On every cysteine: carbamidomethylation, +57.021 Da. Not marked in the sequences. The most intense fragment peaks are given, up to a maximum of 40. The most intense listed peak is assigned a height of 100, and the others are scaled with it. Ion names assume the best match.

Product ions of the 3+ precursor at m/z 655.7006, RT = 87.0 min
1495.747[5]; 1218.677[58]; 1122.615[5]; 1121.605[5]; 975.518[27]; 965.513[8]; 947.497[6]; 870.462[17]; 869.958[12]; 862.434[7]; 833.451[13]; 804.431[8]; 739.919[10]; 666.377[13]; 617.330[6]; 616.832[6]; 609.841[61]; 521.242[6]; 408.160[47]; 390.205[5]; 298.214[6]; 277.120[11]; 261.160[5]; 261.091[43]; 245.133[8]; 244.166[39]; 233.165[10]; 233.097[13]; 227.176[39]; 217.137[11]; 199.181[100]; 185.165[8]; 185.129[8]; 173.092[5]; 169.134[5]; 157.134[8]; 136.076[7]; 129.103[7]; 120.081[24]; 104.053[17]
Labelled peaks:
* 244.166 = y2 +PK
* 1218.677 = y11
* 609.841 = y11^2
* 666.377 = y12^2 +L
* 739.919 = y13^2 +F
* 804.431 = y14^2 +E
* 869.958 = y15^2 +M
* 227.176 = b2 +LI
* 129.103 = y1-H2O
* 199.181 = a2
* 217.137 = IM-CO internal
* 233.097 = ME-CO internal
* 233.165 = FL-CO internal
* 245.133 = IM internal
* 261.091 = ME internal
* 261.160 = FL internal
* 277.120 = EF internal
* 390.205 = EFL internal
* 408.160 = MEF internal
* 521.242 = IMEF internal
* 104.053 = immonium M
* 120.081 = immonium F
* 136.076 = immonium Y
* 870.462 = y15^2+i
Peptide matches:
#1 LIMEFLPSGSLKEYLPK, 0.90
Mods: none
Molecular formula: C93H149N19O25S
Calculated monoisotopic mass: 1964.0693 Da
Precursor error: +5.4 ppm
Explained intensity: 82%
Backbone bonds with an ion: 6 of 16
Protein: Tyrosine-protein kinase JAK1 (JAK1, P23458)
Position in protein: 954-970
Species: Homo sapiens
Measured neutral mass: 1964.080 Da
Order taken from the database: P7-L15, P16-K17

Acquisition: Source species: Homo sapiens. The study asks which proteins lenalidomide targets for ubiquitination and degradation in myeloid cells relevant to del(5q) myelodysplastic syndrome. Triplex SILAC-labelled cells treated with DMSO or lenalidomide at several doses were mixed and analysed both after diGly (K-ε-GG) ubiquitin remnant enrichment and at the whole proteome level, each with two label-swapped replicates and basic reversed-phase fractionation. The sample: extract: whole proteome; method: triplex SILAC (light/medium/heavy), basic reversed-phase fractionation, Q Exactive; silac mix: light DMSO, medium lenalidomide 1 uM, heavy lenalidomide 10 uM; fraction: 12. Proteins were proteolysed with trypsin. Fragmentation: HCD.